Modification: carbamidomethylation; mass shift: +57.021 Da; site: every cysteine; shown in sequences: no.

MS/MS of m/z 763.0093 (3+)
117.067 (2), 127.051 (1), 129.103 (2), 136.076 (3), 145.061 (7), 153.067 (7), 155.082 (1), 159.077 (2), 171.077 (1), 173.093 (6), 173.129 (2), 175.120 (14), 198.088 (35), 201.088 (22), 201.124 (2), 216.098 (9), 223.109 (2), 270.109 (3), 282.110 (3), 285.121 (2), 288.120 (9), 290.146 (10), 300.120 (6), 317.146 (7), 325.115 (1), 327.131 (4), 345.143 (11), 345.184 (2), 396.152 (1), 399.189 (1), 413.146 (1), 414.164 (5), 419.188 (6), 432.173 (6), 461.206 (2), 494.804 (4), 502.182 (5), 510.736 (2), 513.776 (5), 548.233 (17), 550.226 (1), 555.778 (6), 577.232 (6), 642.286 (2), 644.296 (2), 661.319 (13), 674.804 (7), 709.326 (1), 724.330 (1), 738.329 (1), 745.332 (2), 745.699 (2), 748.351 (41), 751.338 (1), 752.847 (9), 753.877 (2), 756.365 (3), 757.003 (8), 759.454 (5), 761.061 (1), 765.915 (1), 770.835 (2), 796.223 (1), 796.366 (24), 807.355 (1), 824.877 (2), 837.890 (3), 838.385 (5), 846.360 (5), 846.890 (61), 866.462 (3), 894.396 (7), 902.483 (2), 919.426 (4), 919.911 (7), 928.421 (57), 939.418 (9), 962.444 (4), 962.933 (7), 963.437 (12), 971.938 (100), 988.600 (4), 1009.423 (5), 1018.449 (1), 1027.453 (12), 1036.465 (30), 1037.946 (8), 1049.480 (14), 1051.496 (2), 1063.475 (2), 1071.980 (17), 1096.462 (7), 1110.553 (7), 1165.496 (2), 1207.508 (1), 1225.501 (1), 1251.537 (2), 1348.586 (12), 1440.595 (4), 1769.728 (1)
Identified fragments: 175.120 = y1 +R | 290.146 = y2 +D | 419.188 = y3 +E | 548.233 = y4 +E | 661.319 = y5 +L | 748.351 = y6 +S | 962.444 = y8 +DV | 1049.480 = y9 +S | 1251.537 = y11 +SD | 1348.586 = y12 +P | 674.804 = y12^2+ | 752.847 = y13^2+ +R | 796.366 = y14^2+ +S | 846.890 = y15^2+ +T | 928.421 = y16^2+ +Y | 971.938 = y17^2+ +S | 1071.980 = y19^2+ +AE | 145.061 = b2 +GS | 216.098 = b3 +A | 345.143 = b4 +E | 432.173 = b5 +S | 939.418 = b9 | 1036.465 = b10 +P | 1440.595 = b14 | 644.296 = y5-NH3 | 837.890 = y15-H2O^2+ | 838.385 = y15-NH3^2+ | 919.426 = y16-H2O^2+ | 919.911 = y16-NH3^2+ | 962.933 = y17-H2O^2+ | 1027.453 = y18-H2O^2+ | 1063.475 = y19-NH3^2+ | 127.051 = b2-H2O | 198.088 = b3-H2O | 327.131 = b4-H2O | 414.164 = b5-H2O | 577.232 = b6-H2O | 461.206 = b9-H2O^2+ | 117.067 = a2 | 317.146 = a4 | 757.003 = precursor-H2O^3+ | 159.077 = SA internal | 173.093 = AE-CO internal | 173.129 = SL-CO internal | 201.088 = AE internal | 201.124 = SL internal | 270.109 = SAE-H2O internal | 282.110 = PSD-H2O internal | 288.120 = SAE internal | 300.120 = PSD internal | 502.182 = PSDSD internal | 136.076 = imm. Y | 963.437 = y17-H2O^2+ iso1
Likeliest peptide: GSAESYTSRPSDSDVSLEEDR, probability 99%
Mods: none
Formula: C91H143N27O42
Precursor mass error: +7.7 ppm
Bonds covered: 18 of 20
Protein: Voltage-dependent L-type calcium channel subunit beta-1 (CACNB1, Q02641)
Protein positions: 58-78
Organism: Homo sapiens
Measured neutral mass: 2286.006 Da

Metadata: Sample from Homo sapiens. Fragmentation technique: HCD.